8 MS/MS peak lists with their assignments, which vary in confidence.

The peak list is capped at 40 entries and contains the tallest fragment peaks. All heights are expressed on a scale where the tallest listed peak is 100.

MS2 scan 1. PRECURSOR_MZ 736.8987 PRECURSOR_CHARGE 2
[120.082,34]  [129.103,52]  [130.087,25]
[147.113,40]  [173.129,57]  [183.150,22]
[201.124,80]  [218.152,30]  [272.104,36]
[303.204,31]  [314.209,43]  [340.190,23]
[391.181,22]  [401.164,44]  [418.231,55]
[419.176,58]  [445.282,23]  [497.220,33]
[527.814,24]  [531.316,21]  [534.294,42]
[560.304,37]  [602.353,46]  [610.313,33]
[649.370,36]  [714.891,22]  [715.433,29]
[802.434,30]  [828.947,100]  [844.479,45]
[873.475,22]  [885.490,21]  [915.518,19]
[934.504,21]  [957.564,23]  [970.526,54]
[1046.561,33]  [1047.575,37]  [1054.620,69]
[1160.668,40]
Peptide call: C[Pyro-carbamidomethyl]KFPLEIVDAVAK
Chance of being right: 75%
Measured neutral mass: 1471.783 Da
Labelled peaks:
  120.082 imm F
  129.103 y1-H2O
  130.087 y1-NH3
  147.113 y1
  201.124 y2-NH3
  218.152 y2
  272.104 b2
  340.190 internal-PLE
  391.181 a3
  401.164 b3-H2O
  419.176 b3
  527.814 y10²⁺
  602.353 y6
  715.433 y7
  844.479 y8
  957.564 y9
  1054.620 y10

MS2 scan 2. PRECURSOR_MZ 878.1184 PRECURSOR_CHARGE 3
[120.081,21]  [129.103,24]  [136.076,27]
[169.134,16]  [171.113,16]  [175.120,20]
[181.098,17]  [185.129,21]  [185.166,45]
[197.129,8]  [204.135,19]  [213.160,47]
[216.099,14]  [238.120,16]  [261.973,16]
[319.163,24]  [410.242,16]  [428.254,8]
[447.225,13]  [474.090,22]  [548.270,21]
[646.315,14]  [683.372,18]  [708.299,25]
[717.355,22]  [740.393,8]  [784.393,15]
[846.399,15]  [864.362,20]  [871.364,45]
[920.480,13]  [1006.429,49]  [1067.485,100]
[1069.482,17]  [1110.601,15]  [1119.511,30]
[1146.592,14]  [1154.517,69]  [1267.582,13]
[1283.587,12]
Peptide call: VLSQPSLSGLQGPTISPVYC[Carbamidomethyl]TQN[Deamidated]GK
Chance of being right: 99%
Elemental formula: C114H186N30O39S
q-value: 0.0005
Measured neutral mass: 2631.333 Da
Labelled peaks:
  129.103 y1-H2O
  136.076 imm Y
  169.134 internal-PV-CO
  171.113 internal-GL
  185.166 a2
  197.129 internal-PV
  204.135 y2
  213.160 b2
  216.099 internal-SQ
  319.163 y3
  410.242 b4-H2O
  428.254 b4
  447.225 y4
  548.270 y5
  708.299 y6
  871.364 y7
  1067.485 y9
  1154.517 y10

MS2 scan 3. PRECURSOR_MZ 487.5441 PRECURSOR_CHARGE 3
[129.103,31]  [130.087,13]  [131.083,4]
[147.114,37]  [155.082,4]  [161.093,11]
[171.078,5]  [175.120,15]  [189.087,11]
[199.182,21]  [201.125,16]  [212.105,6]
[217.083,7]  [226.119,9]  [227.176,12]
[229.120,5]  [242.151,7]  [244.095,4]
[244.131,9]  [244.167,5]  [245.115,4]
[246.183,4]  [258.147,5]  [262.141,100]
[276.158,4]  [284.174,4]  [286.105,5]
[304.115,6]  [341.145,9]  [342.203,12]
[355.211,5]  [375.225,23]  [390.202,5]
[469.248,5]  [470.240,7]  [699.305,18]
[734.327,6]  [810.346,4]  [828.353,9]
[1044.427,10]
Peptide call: TSDISEEGGDDAHK
Chance of being right: 99%
Elemental formula: C57H89N17O28
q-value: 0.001
Measured neutral mass: 1459.610 Da
Termini: one end was not made by the enzyme
Labelled peaks:
  129.103 y1-H2O
  130.087 y1-NH3
  147.114 y1
  161.093 a2
  171.078 b2-H2O
  189.087 b2
  244.095 internal-EGG
  284.174 y2
  286.105 b3-H2O
  304.115 b3
  355.211 y3
  470.240 y4
  699.305 y7
  810.346 y8-H2O
  828.353 y8
  1044.427 y10

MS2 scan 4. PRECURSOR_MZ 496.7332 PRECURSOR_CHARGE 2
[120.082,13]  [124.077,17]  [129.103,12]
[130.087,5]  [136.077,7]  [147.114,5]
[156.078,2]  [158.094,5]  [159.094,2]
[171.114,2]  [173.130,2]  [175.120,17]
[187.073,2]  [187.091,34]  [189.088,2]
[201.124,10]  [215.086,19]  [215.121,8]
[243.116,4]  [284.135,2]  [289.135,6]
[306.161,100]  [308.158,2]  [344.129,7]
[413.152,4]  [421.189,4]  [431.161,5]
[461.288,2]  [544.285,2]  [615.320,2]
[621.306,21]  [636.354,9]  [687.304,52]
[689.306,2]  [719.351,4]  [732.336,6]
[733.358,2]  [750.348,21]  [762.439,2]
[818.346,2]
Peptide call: no confident match
Measured neutral mass: 991.452 Da

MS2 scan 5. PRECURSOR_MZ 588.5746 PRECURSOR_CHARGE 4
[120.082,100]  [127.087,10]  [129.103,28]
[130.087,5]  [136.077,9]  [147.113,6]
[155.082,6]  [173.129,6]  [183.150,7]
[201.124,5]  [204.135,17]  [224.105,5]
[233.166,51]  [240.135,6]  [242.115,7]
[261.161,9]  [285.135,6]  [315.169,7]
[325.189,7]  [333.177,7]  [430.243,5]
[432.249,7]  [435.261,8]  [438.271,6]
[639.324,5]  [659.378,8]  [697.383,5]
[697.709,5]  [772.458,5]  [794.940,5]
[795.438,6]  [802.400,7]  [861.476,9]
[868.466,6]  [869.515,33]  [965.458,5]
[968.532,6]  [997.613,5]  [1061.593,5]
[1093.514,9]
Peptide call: FLGPSLFHYYQKPLNIVEGK picked at isotope +1
Chance of being right: 99%
Elemental formula: C114H168N26O28
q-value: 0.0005
Measured neutral mass: 2350.269 Da (M+1 peak)
Labelled peaks:
  120.082 imm F
  127.087 internal-GP-CO
  129.103 y1-H2O
  130.087 y1-NH3
  136.077 imm Y
  147.113 y1
  155.082 internal-GP
  173.129 internal-SL-CO
  201.124 internal-SL
  204.135 y2
  224.105 internal-GPS-H2O
  233.166 a2
  242.115 internal-GPS
  261.161 b2
  285.135 internal-FH
  315.169 y3-H2O
  325.189 internal-PLN
  333.177 y3
  430.243 y11³⁺
  432.249 y4
  435.261 y8²⁺
  438.271 internal-PLNI
  659.378 y6
  697.383 y18³⁺
  772.458 y7
  794.940 y13²⁺
  795.438 y13²⁺ 13C
  868.466 y14²⁺
  869.515 y8
  968.532 y16²⁺
  997.613 y9

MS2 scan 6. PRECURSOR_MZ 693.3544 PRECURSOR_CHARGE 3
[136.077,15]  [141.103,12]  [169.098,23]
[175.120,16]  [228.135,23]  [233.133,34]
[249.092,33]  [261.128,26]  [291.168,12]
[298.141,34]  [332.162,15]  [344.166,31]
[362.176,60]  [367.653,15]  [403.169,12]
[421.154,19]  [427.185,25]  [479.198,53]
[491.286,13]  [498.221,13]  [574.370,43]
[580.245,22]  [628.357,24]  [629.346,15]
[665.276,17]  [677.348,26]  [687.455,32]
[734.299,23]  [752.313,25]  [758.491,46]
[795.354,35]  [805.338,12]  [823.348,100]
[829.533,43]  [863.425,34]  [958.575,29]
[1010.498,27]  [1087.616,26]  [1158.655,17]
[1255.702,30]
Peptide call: M[Oxidation]GYAPFS[Dehydrated]APAEEAAISALKR
Chance of being right: 60%
Measured neutral mass: 2077.041 Da
Labelled peaks:
  136.077 imm Y
  141.103 internal-AP-CO
  169.098 internal-AP
  175.120 y1
  298.141 internal-PAE
  332.162 internal-YAP
  421.154 b4-H2O
  427.185 internal-PAEE
  498.221 internal-PAEEA
  574.370 y5
  628.357 y12²⁺
  665.276 b6-H2O
  687.455 y6
  734.299 b7-H2O
  752.313 b7
  758.491 y7
  795.354 a8
  805.338 b8-H2O
  823.348 b8
  829.533 y8
  958.575 y9
  1087.616 y10
  1158.655 y11
  1255.702 y12

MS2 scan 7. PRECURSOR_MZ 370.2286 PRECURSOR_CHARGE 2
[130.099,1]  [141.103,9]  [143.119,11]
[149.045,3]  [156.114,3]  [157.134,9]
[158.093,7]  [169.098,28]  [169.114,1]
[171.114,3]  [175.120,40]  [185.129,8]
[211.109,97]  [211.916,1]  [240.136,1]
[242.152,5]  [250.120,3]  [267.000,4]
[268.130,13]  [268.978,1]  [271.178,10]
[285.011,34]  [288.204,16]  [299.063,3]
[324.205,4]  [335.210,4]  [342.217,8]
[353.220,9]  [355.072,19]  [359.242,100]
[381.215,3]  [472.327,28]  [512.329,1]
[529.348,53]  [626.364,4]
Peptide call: LN[Ammonia-loss]GIALR
Chance of being right: 75%
Measured neutral mass: 738.443 Da
Labelled peaks:
  143.119 internal-GI-CO
  157.134 internal-IA-CO
  158.093 y1-NH3
  171.114 internal-GI
  175.120 y1
  185.129 internal-IA
  211.109 b2
  240.136 a3
  242.152 internal-GIA
  250.120 b3-H2O
  268.130 b3
  271.178 y2-NH3
  288.204 y2
  342.217 y3-NH3
  353.220 a4
  359.242 y3
  381.215 b4
  472.327 y4
  529.348 y5
  626.364 y6

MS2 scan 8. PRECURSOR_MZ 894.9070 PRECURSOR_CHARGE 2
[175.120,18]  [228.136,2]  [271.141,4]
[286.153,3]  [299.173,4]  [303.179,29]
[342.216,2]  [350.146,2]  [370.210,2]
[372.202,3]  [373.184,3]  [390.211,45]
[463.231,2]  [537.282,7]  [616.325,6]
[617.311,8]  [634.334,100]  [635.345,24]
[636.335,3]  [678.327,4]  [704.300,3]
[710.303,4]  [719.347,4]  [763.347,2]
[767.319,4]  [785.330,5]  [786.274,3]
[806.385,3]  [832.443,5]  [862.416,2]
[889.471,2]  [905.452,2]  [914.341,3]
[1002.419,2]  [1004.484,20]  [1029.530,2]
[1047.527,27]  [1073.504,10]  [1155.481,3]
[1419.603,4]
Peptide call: AAVGAPDHLGDC[Trioxidation]PFSQR
Chance of being right: 90%
Elemental formula: C74H113N23O27S
Protein match: Glutathione S-transferase DHAR1, mitochondrial (DHAR1, Q9FWR4)
Measured neutral mass: 1787.799 Da
Labelled peaks:
  175.120 y1
  228.136 internal-AVG
  286.153 y2-NH3
  299.173 b4
  303.179 y2
  342.216 a5
  350.146 internal-PDH
  370.210 b5
  372.202 y3-H2O
  373.184 y3-NH3
  390.211 y3
  463.231 internal-PDHL
  537.282 y4
  616.325 y5-H2O
  617.311 y5-NH3
  634.334 y5
  710.303 y12²⁺
  719.347 b8
  767.319 y6-H2O
  785.330 y6
  832.443 b9
  1004.484 b11
  1155.481 b12
  1419.603 y12

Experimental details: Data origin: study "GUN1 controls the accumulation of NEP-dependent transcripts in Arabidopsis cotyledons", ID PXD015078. Biological source: Arabidopsis thaliana. Protease: trypsin. Instrument used: Q Exactive.